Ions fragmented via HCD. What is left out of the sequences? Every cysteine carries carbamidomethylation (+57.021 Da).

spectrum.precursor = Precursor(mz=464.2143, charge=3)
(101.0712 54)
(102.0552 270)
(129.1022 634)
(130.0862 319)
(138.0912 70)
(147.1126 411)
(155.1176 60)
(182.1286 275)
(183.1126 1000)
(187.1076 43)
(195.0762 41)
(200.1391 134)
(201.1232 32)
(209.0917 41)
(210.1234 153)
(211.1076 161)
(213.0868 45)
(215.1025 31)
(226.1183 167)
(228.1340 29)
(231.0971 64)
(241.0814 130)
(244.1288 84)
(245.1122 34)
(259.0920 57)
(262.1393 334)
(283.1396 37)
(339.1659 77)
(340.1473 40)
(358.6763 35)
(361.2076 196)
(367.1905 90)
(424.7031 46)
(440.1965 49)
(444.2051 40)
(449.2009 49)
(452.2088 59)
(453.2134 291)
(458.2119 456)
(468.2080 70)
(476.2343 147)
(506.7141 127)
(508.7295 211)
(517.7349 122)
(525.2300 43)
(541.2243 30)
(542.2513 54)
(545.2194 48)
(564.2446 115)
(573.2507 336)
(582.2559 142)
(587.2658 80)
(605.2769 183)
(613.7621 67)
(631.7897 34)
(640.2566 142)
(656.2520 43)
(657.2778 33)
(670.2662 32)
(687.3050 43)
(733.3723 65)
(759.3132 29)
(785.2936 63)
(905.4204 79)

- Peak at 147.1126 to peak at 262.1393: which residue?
  The gap equals 115.0267 and corresponds to aspartate (D), which has a residue mass of 115.0269.

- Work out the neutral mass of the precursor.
  Using (m/z − 1.00728) × 3, the mass is 1389.621 Da.

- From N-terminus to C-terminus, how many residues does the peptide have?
  Residues: 12.

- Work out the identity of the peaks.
  y1 (147.1126); y2 (262.1393); y3 (361.2076); y4 (476.2343); y5 (605.2769); y6 (733.3723); y6^2 (367.1905); y7^2 (424.7031); y8 (905.4204); y8^2 (453.2134); y9^2 (517.7349); y10^2 (582.2559); y11^2 (631.7897); b2 (228.1340); y1-H2O (129.1022); y1-NH3 (130.0862); y2-H2O (244.1288); y2-NH3 (245.1122); y5-H2O (587.2658); y6-NH3^2 (358.6763); y8-H2O^2 (444.2051); y9-H2O^2 (508.7295); y10-H2O^2 (573.2507); b2-H2O (210.1234); b2-NH3 (211.1076); b3-H2O (339.1659); b3-NH3 (340.1473); b4-H2O (468.2080); b5-H2O (525.2300); b6-H2O (640.2566); b8-H2O^2 (449.2009); b9-H2O^2 (506.7141); b11-H2O^2 (613.7621); a1 (101.0712); a2 (200.1391); internal DV-CO (187.1076); internal DV (215.1025); internal EE-CO (231.0971); internal EE-H2O (241.0814); internal EE (259.0920); Imm-E (102.0552)

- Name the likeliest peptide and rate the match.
  1. QVEEGDKEDVDK - 0.99